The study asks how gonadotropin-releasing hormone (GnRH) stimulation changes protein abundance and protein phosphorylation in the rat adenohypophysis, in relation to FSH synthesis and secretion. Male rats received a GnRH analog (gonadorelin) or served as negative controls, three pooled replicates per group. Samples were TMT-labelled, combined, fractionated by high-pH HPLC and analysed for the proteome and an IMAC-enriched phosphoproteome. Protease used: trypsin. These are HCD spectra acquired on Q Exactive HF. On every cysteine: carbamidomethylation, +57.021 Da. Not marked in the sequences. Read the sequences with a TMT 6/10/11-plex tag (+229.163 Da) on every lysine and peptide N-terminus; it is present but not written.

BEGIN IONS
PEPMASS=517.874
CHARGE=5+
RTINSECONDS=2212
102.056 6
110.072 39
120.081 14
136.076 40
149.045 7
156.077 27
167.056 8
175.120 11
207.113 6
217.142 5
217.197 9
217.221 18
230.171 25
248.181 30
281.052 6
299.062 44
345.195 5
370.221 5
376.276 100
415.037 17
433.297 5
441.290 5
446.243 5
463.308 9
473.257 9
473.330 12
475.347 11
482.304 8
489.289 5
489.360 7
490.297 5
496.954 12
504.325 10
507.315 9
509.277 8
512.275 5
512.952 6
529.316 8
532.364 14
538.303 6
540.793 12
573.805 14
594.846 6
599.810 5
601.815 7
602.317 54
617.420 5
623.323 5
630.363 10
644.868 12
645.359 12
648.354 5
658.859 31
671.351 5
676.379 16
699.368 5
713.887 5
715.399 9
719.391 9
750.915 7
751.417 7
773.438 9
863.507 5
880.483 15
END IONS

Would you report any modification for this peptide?
No, nothing to report.

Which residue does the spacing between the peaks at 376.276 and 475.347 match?
A gap of 99.071 fits valine (V), residue mass 99.068.

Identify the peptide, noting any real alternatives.
DKEAEDGIIAYDDCGVK
Confidence: secure

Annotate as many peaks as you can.
y1 376.276
y2 475.347
y3 532.364
b1 345.195
b6^2 573.805
b7^2 602.317
b8^2 658.859
b9^2 715.399
b10^2 750.915
imm. E 102.056
imm. Y 136.076
intact tag 230.171
b10^2 isotope 751.417

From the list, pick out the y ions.
y1, y2 and y3.

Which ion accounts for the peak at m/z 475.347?
m/z 475.347 is labelled y2, which refers to the last 2 residues (VK), charge 1+.

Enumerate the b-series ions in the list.
b1, b6, b7, b8, b9 and b10.